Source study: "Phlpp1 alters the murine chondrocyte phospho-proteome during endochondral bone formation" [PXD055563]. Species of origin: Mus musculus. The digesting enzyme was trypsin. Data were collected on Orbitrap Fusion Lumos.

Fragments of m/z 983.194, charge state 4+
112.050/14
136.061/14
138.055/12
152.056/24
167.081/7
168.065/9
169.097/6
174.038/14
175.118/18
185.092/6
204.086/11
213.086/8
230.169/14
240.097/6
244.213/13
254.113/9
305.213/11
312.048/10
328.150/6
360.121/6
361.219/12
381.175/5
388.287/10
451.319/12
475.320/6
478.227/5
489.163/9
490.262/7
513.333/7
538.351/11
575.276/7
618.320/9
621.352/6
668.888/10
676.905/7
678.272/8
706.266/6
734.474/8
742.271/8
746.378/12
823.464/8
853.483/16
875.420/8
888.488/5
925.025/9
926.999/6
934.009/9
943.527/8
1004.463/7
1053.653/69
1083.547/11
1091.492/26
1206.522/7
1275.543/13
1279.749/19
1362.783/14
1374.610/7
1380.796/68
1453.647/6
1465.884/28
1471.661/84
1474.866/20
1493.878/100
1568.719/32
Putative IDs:
1. [+304.2071]-NTTK[+304.2071]PETIPDM[+15.9949]EDS[+79.9663]PPVS[+79.9663]DSEEQQESVR	0.99
Modified residues: a TMTpro tag on the N-terminus, a TMTpro tag on K4, oxidation on M11, phosphorylation on S14 and phosphorylation on S18 | Elemental formula: C144[13C]14H257N37[15N]4O68P2S | Theoretical neutral mass: 3928.7460 Da | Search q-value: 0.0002 | From protein: Death-inducer obliterator 1 (Dido1, Q8C9B9) | Observed mass: 3928.747 Da | Order not shown by the fragments: N1-T3, P5-E6, P9-D10, E12-S18, S26-V27
Identified fragments: y1 (175.118), internal PD-CO (185.092), internal PD (213.086), tag ion (305.213), internal PET (328.150), internal PDM[+15.9949] (360.121), y3 (361.219), internal PDM[+15.9949]E (489.163), y4 (490.262), y5 (618.320), b3 (621.352), y6 (746.378), b10²⁺ (853.483), y7 (875.420), b11²⁺ (926.999), y8 (1004.463), b4 (1053.653), b14-H3PO4²⁺ (1083.547), y9 (1091.492), y10 (1206.522), y11-H3PO4 (1275.543), b6 (1279.749), b7-H2O (1362.783), y12-H3PO4 (1374.610), b7 (1380.796), a8 (1465.884), y13-H3PO4 (1471.661), b8 (1493.878), y14-H3PO4 (1568.719)